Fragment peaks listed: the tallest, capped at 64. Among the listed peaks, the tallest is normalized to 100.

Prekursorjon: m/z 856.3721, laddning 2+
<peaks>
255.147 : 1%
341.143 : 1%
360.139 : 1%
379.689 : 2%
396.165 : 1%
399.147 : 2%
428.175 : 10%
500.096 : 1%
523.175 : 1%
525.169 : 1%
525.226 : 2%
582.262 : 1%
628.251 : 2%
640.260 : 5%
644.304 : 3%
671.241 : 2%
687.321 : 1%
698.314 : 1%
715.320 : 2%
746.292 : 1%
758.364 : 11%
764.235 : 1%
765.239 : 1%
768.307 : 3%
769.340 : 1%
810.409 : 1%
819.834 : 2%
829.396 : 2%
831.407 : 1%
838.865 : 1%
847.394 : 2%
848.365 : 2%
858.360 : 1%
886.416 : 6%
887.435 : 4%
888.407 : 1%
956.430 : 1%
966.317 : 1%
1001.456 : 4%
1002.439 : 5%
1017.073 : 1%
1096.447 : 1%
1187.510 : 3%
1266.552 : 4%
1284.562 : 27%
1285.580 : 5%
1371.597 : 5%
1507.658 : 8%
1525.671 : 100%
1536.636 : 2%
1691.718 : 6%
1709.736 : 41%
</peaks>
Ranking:
#1 GEPGSPGEN(deam)GAP(ox)GQMGPR (85%)
#2 GEPGSPGEN(deam)GAPGQM(ox)GPR (10%)
The site of the modification is ambiguous.
Formula: C68H106N22O28S; Error: +1.7 ppm; Backbone bonds with an ion: 9 of 17; Observed mass: 1710.730 Da; Residues the ladder does not order: G1-E2, P3-G4, P12-R18
Peak identities for the first candidate:
y7	758.364
y8	829.396
y9	886.416
y10	1001.456
y12	1187.510
y13	1284.562
y14	1371.597
y16	1525.671
b4	341.143
b5	428.175
b6	525.226
b7	582.262
y2-NH3	255.147
y13-H2O	1266.552
y16-H2O	1507.658
internal PGEN(deam)	399.147

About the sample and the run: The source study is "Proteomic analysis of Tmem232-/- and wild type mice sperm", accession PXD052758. Species of origin: Mus musculus. Sample conditions: material: sperm from caudal epididymis; time: 8 weeks old; multiplexed genotypes: Tmem232 knockout and wild type. Digested with trypsin. Mass spectrometer used: timsTOF Pro. Where isotope peaks gave a fragment's charge, it was converted to its singly charged m/z.